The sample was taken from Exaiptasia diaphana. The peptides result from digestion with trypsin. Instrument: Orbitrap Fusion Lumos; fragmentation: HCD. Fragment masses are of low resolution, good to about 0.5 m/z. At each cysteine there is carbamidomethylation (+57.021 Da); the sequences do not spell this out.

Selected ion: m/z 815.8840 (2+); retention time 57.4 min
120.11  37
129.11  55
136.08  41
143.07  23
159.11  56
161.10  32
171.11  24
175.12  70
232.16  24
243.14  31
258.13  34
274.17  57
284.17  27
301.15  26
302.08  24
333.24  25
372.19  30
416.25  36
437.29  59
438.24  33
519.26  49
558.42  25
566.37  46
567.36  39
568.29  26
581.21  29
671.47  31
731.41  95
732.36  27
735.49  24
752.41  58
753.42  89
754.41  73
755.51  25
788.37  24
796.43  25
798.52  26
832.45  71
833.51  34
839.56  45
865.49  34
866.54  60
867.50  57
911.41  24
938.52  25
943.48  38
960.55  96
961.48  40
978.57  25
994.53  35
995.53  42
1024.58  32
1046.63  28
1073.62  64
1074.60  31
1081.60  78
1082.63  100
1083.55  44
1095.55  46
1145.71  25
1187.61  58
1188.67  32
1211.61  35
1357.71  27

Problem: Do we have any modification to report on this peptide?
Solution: No, none to report.

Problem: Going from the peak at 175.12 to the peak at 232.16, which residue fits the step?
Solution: Taking the difference yields 57.04, in agreement with glycine (G), residue mass 57.02.

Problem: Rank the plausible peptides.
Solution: AADWNLQTPDWTGR 0.99

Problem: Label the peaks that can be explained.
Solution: 175.12 (y1); 232.16 (y2); 333.24 (y3); 519.26 (y4); 731.41 (y6); 832.45 (y7); 960.55 (y8); 1073.62 (y9); 1187.61 (y10); 143.07 (b2); 258.13 (b3); 558.42 (b5); 671.47 (b6); 159.11 (immonium W); 732.36 (y6 M+1); 833.51 (y7 M+1); 961.48 (y8 M+1); 1074.60 (y9 M+1); 1188.67 (y10 M+1)

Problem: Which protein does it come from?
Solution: NECAP PHear domain-containing protein (A0A913X818), residues 32 to 45.

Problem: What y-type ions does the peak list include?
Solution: y1, y2, y3, y4, y6, y7, y8, y9 and y10.